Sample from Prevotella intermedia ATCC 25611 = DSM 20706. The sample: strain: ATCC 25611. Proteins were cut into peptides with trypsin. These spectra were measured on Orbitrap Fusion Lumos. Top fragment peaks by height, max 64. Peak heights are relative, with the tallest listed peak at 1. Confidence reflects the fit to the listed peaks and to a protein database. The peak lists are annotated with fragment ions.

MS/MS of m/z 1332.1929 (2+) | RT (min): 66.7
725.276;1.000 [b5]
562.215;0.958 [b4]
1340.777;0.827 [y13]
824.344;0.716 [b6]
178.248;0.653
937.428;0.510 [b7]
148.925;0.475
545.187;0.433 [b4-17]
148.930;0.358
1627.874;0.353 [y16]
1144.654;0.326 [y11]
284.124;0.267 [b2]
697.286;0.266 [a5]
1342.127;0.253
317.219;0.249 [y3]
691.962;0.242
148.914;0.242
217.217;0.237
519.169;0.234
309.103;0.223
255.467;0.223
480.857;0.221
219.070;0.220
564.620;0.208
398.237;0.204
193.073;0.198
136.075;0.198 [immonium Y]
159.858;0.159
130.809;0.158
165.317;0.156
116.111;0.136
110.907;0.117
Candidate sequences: {"(+26.02)-QEYDYVLVDTAPVGLVTDTLQIGK": "40%", "anything else": "60%"}